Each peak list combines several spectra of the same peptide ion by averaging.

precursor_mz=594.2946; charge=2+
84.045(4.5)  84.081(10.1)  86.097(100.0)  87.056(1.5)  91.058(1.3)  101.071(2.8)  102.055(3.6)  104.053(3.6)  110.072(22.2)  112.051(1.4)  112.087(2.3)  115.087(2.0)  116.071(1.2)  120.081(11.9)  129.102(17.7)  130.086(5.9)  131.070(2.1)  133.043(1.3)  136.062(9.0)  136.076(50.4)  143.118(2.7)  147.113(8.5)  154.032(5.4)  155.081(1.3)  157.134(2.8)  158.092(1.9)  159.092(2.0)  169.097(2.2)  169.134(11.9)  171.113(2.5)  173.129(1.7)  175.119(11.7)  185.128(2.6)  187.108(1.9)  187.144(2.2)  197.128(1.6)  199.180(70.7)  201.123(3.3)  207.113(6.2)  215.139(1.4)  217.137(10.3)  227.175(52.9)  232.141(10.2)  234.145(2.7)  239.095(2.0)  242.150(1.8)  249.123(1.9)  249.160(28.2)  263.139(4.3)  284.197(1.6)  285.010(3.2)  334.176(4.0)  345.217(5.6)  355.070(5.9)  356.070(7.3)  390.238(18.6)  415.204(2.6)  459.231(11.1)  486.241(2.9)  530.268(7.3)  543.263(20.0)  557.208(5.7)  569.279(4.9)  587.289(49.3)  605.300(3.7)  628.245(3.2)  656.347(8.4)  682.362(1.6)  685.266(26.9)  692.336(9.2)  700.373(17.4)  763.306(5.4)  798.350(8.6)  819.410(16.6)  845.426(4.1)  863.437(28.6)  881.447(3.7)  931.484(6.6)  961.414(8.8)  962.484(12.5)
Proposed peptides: {"LIYLGAGTS[+79.9663]GR": "60%", "LIYLGAGT[+79.9663]SGR": "40%"}
The fragments leave the site open.
Species: Escherichia coli
Marked peaks, taking the likeliest candidate:
y1	175.119
y2	232.141
y5	557.208
y6	628.245
y7	685.266
y8	798.350
y9	961.414
b2	227.175
b3	390.238
y1-NH3	158.092
y5-H3PO4	459.231
y6-H3PO4	530.268
y7-H3PO4	587.289
y8-H3PO4	700.373
y9-H3PO4	863.437
a2	199.180
int LG-CO	143.118
int LG	171.113
int LGA	242.150
int YLG	334.176
imm(L/I)	86.097
imm(R-NH3)	112.087
imm(Y)	136.076

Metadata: Species sampled: Escherichia coli. The spectra were recorded with HCD fragmentation.